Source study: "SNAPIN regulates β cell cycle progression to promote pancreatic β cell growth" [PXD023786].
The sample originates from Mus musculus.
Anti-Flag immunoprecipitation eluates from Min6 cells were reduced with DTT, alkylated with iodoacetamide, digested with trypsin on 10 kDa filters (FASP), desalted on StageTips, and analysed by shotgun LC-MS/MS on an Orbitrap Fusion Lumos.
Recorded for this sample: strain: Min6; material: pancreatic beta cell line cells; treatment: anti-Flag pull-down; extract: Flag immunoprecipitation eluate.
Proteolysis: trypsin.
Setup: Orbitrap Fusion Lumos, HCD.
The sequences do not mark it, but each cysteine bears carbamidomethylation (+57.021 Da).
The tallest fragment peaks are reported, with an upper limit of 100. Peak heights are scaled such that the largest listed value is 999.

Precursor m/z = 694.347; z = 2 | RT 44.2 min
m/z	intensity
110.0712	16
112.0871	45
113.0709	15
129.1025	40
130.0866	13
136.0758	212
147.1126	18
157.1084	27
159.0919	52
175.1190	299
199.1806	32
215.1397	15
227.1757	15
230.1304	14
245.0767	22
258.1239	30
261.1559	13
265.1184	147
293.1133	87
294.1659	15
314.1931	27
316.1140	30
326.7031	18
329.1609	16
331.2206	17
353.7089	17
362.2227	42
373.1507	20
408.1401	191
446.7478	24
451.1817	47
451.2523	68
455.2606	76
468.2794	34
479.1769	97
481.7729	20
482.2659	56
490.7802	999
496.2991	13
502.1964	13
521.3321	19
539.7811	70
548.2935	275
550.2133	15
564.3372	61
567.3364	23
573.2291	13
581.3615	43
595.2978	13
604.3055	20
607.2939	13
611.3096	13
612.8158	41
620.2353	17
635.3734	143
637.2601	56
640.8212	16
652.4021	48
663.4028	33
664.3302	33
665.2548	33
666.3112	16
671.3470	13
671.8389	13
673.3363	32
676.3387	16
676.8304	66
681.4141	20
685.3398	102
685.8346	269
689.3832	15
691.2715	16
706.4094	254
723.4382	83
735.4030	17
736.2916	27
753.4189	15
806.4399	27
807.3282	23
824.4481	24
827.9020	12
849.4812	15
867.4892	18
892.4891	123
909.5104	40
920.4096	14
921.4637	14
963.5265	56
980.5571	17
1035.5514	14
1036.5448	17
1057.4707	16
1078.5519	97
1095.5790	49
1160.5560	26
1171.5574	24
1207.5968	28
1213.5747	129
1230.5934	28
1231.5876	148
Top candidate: YEDAWAALHRR 99%
Modifications: none | Formula: C62H90N20O17 | Calculated monoisotopic mass: 1386.6793 Da | Bond coverage: 10 of 10 | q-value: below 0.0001 | Protein: Dysbindin (Dtnbp1, Q91WZ8) | Protein positions: 55-65 | Order not fixed by the main ion series: none
Peak annotations:
110.07 imm. H
112.09 imm. R-NH3
136.08 imm. Y
157.11 y1-H2O+
159.09 imm. W
175.12 y1+
230.13 AW-CO internal
245.08 ED internal
258.12 AW internal
265.12 a2+
293.11 b2+
294.17 HR internal
314.19 y2-NH3+
316.11 EDA internal
326.70 y5++
329.16 AWA internal
331.22 y2+
353.71 y6-NH3++
362.22 y6++
373.15 DAW internal
408.14 b3+
446.75 y7-NH3++
451.18 a4+
451.25 y3-NH3+
455.26 y7++
468.28 y3+
479.18 b4+
482.27 y8-NH3++
490.78 y8++
502.20 EDAW internal
539.78 y9-NH3++
548.29 y9++
564.34 y4-NH3+
581.36 y4+
604.31 y10-NH3++
607.29 b10++
612.82 y10++
635.37 y5-NH3+
637.26 a5+
652.40 y5+
665.25 b5+
685.34 prec-H2O++
685.83 prec-NH3++
706.41 y6-NH3+
723.44 y6+
736.29 b6+
807.33 b7+
892.49 y7-NH3+
909.51 y7+
920.41 b8+
963.53 y8-NH3+
980.56 y8+
1057.47 b9+
1078.55 y9-NH3+
1095.58 y9+
1207.60 y10-NH3+
1213.57 b10+